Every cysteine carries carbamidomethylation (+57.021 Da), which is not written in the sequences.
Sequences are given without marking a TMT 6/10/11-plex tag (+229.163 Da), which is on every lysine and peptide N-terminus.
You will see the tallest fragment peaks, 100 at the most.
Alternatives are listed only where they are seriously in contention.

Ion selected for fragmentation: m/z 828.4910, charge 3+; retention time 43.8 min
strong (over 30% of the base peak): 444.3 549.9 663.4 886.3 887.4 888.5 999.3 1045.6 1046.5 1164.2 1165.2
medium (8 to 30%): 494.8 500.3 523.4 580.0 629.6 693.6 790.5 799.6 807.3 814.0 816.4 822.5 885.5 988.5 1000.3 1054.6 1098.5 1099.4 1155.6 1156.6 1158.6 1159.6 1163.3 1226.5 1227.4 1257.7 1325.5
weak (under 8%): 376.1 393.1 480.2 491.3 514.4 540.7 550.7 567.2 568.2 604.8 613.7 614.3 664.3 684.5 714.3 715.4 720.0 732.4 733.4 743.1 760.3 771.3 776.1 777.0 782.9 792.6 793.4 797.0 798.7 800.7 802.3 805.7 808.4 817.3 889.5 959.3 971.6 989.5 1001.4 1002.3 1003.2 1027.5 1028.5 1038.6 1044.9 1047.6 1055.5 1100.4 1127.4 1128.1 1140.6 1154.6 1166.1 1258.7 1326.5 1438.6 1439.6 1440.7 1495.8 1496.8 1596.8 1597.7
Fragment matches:
m/z 376.1: y1
m/z 393.1: b1
m/z 444.3: y4²⁺
m/z 480.2: b2
m/z 494.8: y5²⁺
m/z 500.3: b7²⁺
m/z 523.4: y6²⁺
m/z 549.9: b8²⁺
m/z 567.2: b3
m/z 580.0: y7²⁺
m/z 613.7: b9²⁺
m/z 629.6: y8²⁺
m/z 663.4: b10²⁺
m/z 693.6: y9²⁺
m/z 714.3: b4
m/z 733.4: y2
m/z 771.3: b5
m/z 790.5: y3 or y11-H2O²⁺
m/z 799.6: y11²⁺
m/z 822.5: precursor-H2O³⁺
m/z 885.5: y13²⁺
m/z 886.3: b6
m/z 887.4: y4
m/z 888.5: y4 M+1
m/z 988.5: y5
m/z 989.5: y5 M+1
m/z 999.3: b7
m/z 1000.3: b7 M+1
m/z 1027.5: y6-H2O
m/z 1045.6: y6
m/z 1046.5: y6 M+1
m/z 1054.6: b16²⁺
m/z 1098.5: b8
m/z 1099.4: b8 M+1
m/z 1140.6: y7-H2O
m/z 1158.6: y7
m/z 1159.6: y7 M+1
m/z 1226.5: b9
m/z 1227.4: b9 M+1
m/z 1257.7: y8
m/z 1258.7: y8 M+1
m/z 1325.5: b10
m/z 1326.5: b10 M+1
m/z 1438.6: b11
m/z 1439.6: b11 M+1
m/z 1495.8: b12
m/z 1496.8: b12 M+1
m/z 1596.8: b13
m/z 1597.7: b13 M+1
Candidate: YSSFGDLVQVLGTPGKK
Confidence in the match: 99%
Modified residues: only the fixed ones
Molecular formula: C106[13C]12H190N23[15N]3O31
Calculated mass: 2482.4404 Da
Precursor error: +4.3 ppm
Protein match: NHL repeat-containing protein 3 (NHLRC3, Q5JS37)
Organism: Homo sapiens
Residues the ladder does not order: P14-G15

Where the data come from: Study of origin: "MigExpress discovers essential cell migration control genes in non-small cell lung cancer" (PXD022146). Material from Homo sapiens was analysed. Proteomes of 54 non-small cell lung cancer cell lines, classed by measured migration speed, were profiled to find genes whose expression differs between fast- and slow-migrating cells. Cell lines were multiplexed with TMT10plex together with a pooled reference, and each plex was fractionated before LC-MS. Sample conditions: material: cultured cells (cell lysate); medium: RPMI with 10% FBS. The peptides result from digestion with trypsin. MS/MS on Orbitrap Fusion Lumos, fragmentation by CID. Expect fragment mass errors of up to 0.5 m/z.